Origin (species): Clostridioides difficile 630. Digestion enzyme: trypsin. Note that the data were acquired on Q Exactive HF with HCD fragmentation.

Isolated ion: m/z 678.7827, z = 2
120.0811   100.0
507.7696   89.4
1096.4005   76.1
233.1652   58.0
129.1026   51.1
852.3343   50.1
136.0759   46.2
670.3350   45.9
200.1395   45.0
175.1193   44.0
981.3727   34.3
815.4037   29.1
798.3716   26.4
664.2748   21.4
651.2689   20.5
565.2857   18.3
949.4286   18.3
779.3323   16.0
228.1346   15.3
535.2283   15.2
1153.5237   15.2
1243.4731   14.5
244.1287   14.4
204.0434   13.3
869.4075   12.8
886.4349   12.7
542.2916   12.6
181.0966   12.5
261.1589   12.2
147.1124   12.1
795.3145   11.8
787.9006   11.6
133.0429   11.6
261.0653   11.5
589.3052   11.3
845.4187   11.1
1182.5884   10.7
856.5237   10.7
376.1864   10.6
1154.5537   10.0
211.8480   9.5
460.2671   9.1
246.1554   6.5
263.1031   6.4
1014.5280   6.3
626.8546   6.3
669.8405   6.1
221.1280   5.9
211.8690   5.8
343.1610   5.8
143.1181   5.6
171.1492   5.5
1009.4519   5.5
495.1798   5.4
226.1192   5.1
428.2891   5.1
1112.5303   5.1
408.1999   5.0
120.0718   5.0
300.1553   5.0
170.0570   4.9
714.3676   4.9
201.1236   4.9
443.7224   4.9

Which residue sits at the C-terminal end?
Arginine, i.e. R.

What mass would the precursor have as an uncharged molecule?
With 1.00728 as the proton mass, (m/z − 1.00728) × 2 = 1355.551 Da.

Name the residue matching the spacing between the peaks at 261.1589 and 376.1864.
Here the gap is 115.0275, a match for aspartate (D) with its residue mass of 115.0269.

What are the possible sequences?
LFDEGMEC[Carbamidomethyl]EAR
Estimated confidence: high, 99%

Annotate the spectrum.
120.0811,imm(F)
133.0429,imm(C(cam))
175.1193,y1
233.1652,a2
246.1554,y2
261.1589,b2
376.1864,b3
535.2283,y4
664.2748,y5
795.3145,y6
852.3343,y7
981.3727,y8
1096.4005,y9
1243.4731,y10

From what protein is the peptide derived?
Uncharacterized protein (CD630_15810, Q186D6), residues 124 to 134.